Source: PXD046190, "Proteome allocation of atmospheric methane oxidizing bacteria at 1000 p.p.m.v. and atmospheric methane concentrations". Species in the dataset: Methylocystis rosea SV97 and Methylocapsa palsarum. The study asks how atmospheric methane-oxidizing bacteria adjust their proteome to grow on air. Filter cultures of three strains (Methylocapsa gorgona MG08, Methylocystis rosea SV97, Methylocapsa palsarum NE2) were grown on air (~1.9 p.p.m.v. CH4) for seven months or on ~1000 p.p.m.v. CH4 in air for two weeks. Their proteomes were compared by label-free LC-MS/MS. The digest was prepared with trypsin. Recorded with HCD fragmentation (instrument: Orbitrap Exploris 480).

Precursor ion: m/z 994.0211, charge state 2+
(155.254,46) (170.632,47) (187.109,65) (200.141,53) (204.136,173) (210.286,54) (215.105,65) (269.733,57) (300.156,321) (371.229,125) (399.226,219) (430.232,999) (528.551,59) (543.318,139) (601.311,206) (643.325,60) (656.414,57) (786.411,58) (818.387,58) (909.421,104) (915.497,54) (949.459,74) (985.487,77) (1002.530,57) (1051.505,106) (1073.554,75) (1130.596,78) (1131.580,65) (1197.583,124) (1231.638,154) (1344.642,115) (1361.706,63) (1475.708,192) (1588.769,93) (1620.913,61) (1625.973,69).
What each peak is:
| m/z | ion |
|---|---|
| 187.109 | y2-NH3 |
| 204.136 | y2 |
| 215.105 | internal DV |
| 300.156 | b3 |
| 371.229 | a4 |
| 399.226 | b4 |
| 430.232 | y4 |
| 543.318 | y5 |
| 915.497 | y8 |
| 985.487 | b10 |
| 1002.530 | y9 |
| 1073.554 | y10 |
| 1130.596 | y11 |
| 1231.638 | y12 |
| 1475.708 | y14 |
Proposed peptides: {"AIDVIDETGASQMLLPEGK": "very likely"}
Calculated monoisotopic mass: 1985.9980 Da; Precursor error: +14.9 ppm; Matched intensity: 63%; Bonds covered: 11 of 18; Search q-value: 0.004; Species: Methylocapsa palsarum; Residues whose order the peaks leave open: A1-D3, D6-E7, Q12-L14, P16-E17, G18-K19